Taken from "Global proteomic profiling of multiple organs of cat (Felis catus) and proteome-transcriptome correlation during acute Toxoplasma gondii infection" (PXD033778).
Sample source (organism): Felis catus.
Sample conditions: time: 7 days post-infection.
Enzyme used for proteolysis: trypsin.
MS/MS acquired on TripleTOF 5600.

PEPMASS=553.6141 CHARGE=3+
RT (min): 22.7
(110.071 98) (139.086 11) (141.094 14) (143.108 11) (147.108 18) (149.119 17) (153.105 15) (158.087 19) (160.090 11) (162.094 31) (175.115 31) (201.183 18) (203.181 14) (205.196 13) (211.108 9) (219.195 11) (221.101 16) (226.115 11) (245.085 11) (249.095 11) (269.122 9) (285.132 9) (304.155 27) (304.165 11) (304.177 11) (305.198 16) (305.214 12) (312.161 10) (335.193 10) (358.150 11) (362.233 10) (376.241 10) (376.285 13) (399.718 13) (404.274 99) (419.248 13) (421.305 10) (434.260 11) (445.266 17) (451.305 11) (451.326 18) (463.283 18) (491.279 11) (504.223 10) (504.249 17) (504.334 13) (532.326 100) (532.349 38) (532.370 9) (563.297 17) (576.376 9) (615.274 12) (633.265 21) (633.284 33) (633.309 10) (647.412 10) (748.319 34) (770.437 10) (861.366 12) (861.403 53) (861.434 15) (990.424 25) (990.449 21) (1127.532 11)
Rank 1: [iTRAQ8plex]-VQHELDEAEER
How sure: 0.99
PTMs: an iTRAQ 8-plex tag on the N-terminus
Formula: C62[13C]7H111N20[15N]O26
Calculated monoisotopic mass: 1657.8214 Da
Error: -0.6 ppm
Bond coverage: 7 of 10
Precursor neutral mass: 1657.820 Da
Ions assigned:
(110.071 98)(imm. H) (139.086 11)(unknown) (141.094 14)(unknown) (143.108 11)(unknown) (147.108 18)(unknown) (149.119 17)(unknown) (153.105 15)(unknown) (158.087 19)(unknown) (160.090 11)(unknown) (162.094 31)(unknown) (175.115 31)(unknown) (201.183 18)(unknown) (203.181 14)(unknown) (205.196 13)(unknown) (211.108 9)(unknown) (219.195 11)(unknown) (221.101 16)(unknown) (226.115 11)(unknown) (245.085 11)(unknown) (249.095 11)(unknown) (269.122 9)(unknown) (285.132 9)(unknown) (304.155 27)(unknown) (304.165 11)(y2) (304.177 11)(unknown) (305.198 16)(unknown) (305.214 12)(intact tag) (312.161 10)(unknown) (335.193 10)(unknown) (358.150 11)(unknown) (362.233 10)(unknown) (376.241 10)(unknown) (376.285 13)(a1) (399.718 13)(b4²⁺) (404.274 99)(unknown) (419.248 13)(unknown) (421.305 10)(unknown) (434.260 11)(unknown) (445.266 17)(unknown) (451.305 11)(unknown) (451.326 18)(unknown) (463.283 18)(unknown) (491.279 11)(unknown) (504.223 10)(unknown) (504.249 17)(y4) (504.334 13)(unknown) (532.326 100)(unknown) (532.349 38)(b2) (532.370 9)(unknown) (563.297 17)(unknown) (576.376 9)(unknown) (615.274 12)(y5-H2O) (633.265 21)(unknown) (633.284 33)(y5) (633.309 10)(unknown) (647.412 10)(unknown) (748.319 34)(y6) (770.437 10)(unknown) (861.366 12)(unknown) (861.403 53)(y7) (861.434 15)(unknown) (990.424 25)(unknown) (990.449 21)(y8) (1127.532 11)(unknown)